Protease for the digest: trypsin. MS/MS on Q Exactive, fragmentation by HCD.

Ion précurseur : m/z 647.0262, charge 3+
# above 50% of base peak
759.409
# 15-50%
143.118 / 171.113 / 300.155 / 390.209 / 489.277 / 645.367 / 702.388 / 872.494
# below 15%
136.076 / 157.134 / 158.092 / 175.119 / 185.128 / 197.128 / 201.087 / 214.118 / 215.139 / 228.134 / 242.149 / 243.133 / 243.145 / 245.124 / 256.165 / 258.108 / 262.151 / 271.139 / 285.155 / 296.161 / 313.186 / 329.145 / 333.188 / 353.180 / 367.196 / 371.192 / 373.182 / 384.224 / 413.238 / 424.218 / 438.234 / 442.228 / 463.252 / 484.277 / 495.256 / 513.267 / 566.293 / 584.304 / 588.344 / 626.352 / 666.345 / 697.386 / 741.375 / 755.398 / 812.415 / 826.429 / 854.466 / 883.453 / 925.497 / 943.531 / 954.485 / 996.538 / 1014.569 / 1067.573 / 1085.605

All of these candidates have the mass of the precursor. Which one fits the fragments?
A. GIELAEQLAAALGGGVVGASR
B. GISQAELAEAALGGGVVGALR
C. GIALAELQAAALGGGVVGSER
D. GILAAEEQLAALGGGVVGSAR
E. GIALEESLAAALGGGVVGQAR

A. How many b and y ions match? 22 for A, 2 for B, 3 for C, 16 for D and 4 for E.

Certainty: firm, 99%
Peaks accounted for:
y1 +R	175.119
y2 +S	262.151
y3 +A	333.188
y4 +G	390.209
y5 +V	489.277
y6 +V	588.344
y7 +G	645.367
y8 +G	702.388
y9 +G	759.409
y10 +L	872.494
y11 +A	943.531
y12 +A	1014.569
y13 +A	1085.605
b2 +GI	171.113
b3 +E	300.155
b4 +L	413.238
b5 +A	484.277
b7 +EQ	741.375
b8 +L	854.466
b9 +A	925.497
b10 +A	996.538
b11 +A	1067.573
y1-NH3	158.092
y2-NH3	245.124
y4-NH3	373.182
y17-NH3^2	755.398
a2	143.118
internal LA-CO	157.134
internal LA	185.128
internal AE	201.087
internal AAA	214.118
internal IE-CO	215.139
internal LGG	228.134
internal QL	242.149
internal IE	243.133
internal LAA	256.165
internal EQ	258.108
internal GGGV	271.139
internal LGGG	285.155
internal QLA	313.186
internal AEQ	329.145
internal EQL-H2O	353.180
internal EQL	371.192
internal QLAA	384.224
internal LAEQ	442.228